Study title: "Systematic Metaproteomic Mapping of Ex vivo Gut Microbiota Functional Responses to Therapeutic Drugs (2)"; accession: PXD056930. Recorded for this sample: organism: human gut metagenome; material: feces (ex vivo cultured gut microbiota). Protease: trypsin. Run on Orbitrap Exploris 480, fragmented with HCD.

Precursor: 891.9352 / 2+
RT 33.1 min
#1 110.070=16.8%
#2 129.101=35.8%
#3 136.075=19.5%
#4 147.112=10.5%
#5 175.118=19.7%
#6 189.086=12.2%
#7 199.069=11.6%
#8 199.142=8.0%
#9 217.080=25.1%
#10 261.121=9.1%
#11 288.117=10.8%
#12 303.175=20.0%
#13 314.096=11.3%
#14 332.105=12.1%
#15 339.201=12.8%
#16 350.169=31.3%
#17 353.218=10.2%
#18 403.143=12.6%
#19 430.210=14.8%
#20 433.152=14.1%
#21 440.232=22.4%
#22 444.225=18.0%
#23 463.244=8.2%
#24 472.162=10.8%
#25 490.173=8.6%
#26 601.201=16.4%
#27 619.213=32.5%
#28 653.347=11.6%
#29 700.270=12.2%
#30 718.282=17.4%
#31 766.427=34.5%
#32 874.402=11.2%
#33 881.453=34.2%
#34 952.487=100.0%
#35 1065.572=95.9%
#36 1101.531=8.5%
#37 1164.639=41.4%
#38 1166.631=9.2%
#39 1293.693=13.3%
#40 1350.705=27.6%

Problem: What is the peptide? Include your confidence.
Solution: DTDTGEVIADLNVHGAR
Est. probability: 99%

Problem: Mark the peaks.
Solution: {"y1 +R": 175.12, "y3 +GA": 303.18, "y4 +H": 440.23, "y6 +NV": 653.35, "y7 +L": 766.43, "y8 +D": 881.45, "y9 +A": 952.49, "y10 +I": 1065.57, "y11 +V": 1164.64, "y12 +E": 1293.69, "y13 +G": 1350.71, "b2 +DT": 217.08, "b3 +D": 332.11, "b4 +T": 433.15, "b5 +G": 490.17, "b6 +E": 619.21, "b7 +V": 718.28, "b2-H2O": 199.07, "b3-H2O": 314.10, "b5-H2O": 472.16, "b6-H2O": 601.20, "b7-H2O": 700.27, "a2": 189.09, "internal-TGE": 288.12, "internal-DTGE": 403.14, "imm. H": 110.07}

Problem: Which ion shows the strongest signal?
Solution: m/z 952.487 = y9; the last 9 residues (ADLNVHGAR), charge 1+.